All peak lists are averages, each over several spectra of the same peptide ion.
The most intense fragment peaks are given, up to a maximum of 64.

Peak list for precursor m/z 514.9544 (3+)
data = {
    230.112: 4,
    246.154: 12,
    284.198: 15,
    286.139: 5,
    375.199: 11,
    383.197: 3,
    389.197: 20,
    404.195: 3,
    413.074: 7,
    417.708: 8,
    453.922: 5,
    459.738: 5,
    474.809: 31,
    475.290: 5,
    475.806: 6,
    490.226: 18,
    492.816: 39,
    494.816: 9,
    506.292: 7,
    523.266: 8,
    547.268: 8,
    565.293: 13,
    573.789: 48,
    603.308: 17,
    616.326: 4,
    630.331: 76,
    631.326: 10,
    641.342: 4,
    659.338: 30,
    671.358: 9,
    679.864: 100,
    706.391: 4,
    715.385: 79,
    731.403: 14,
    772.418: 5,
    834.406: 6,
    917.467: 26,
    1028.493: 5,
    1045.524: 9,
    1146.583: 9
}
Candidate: IAVLTQGEKIDEAR - 99%
PTMs: none
Elemental formula: C66H115N19O23
Calculated mass: 1541.8413 Da
Cleavages seen: 11 of 13
Residues the ladder does not order: G7-E8, A13-R14
Fragment ions: internal-TQ = 230.112, y2 = 246.154, b3 = 284.198, y3 = 375.199, y4 = 490.226, y9 2+ = 523.266, y10 2+ = 573.789, y5 = 603.308, y11 2+ = 630.331, y12-NH3 2+ = 671.358, y12 2+ = 679.864, y13 2+ = 715.385, y6 = 731.403, y8 = 917.467, y9-NH3 = 1028.493, y9 = 1045.524

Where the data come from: The analysed material came from Zea mays. Which fragmentation method? CID.